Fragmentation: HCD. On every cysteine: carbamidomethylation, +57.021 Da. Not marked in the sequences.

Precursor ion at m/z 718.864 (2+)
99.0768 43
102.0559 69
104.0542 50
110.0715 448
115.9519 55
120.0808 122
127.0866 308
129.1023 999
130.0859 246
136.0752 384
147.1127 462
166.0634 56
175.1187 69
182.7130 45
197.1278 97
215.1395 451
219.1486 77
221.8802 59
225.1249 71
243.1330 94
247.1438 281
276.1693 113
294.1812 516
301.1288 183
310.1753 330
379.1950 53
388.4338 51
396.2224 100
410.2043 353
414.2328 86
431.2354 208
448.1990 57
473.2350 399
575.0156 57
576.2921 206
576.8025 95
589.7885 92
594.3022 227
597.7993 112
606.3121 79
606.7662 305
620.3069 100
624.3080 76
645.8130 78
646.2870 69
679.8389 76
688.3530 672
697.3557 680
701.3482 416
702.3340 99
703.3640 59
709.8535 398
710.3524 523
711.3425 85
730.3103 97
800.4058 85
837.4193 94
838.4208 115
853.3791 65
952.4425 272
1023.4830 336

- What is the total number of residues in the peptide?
  It has 11 residues.

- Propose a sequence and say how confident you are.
  [Carbamyl]-ELKADKDYHFK (prob. 99%)

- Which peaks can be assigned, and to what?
  102.0559 → imm E
110.0715 → imm H
120.0808 → imm F
129.1023 → y1-H2O
130.0859 → y1-NH3
136.0752 → imm Y
147.1127 → y1
276.1693 → y2-H2O
294.1812 → y2
301.1288 → internal-YH
396.2224 → b3-H2O
410.2043 → y6-H2O++
414.2328 → b3
431.2354 → y3
448.1990 → internal-YHF
576.2921 → y9++
594.3022 → y4
645.8130 → b10++
709.8535 → prec-H2O++
710.3524 → prec-NH3++
837.4193 → y6
952.4425 → y7
1023.4830 → y8

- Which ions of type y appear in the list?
  y1, y2, y3, y4, y6, y7, y8 and y9.

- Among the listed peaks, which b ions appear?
  b3 and b10.

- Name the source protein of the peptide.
  Nucleophosmin (NPM1, P06748), residues 22 to 32.

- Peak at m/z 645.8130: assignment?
  That peak, m/z 645.8130, is b10++: the first 10 residues (ELKADKDYHF), charge 2+.